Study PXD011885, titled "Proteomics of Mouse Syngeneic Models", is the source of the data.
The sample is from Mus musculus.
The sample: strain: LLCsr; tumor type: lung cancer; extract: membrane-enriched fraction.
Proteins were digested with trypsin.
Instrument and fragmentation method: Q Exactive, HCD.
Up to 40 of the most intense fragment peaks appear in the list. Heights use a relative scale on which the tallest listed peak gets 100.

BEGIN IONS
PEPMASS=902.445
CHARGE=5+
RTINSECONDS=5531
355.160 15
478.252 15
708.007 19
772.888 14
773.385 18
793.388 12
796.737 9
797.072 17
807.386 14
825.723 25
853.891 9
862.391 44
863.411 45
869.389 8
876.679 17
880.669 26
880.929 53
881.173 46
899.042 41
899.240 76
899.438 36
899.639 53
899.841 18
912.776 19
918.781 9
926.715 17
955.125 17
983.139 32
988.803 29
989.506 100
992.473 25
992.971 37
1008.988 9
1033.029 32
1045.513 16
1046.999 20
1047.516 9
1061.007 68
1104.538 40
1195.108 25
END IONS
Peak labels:
478.252 y4
793.388 y7 +TVD
989.506 y9 +PV
1104.538 y10 +D
772.888 y15 2+
796.737 y22 3+
807.386 b7
862.391 b15 2+
992.473 b17 2+ +LF
1061.007 b18 2+ +H
825.723 b21 3+ +PQE
863.411 b22 3+ +L
955.125 b24 3+ +FQ
988.803 b25 3+ +T
853.891 b15-NH3 2+
899.042 parent-NH3 5+
355.160 internal-PQE
773.385 y15 2+ M+1
797.072 y22 3+ M+1
899.240 parent-NH3 5+ M+1
899.438 parent-NH3 5+ M+2
899.639 parent-NH3 5+ M+3
992.971 b17 2+ M+1
Best hit: RQQGAHEERPQFSGDLFHPQELFQTPASGKDPVTVDETTK 90%
Intensity explained: 67%; Bond coverage: 12 of 39; Species: Mus musculus; Precursor neutral mass: 4507.189 Da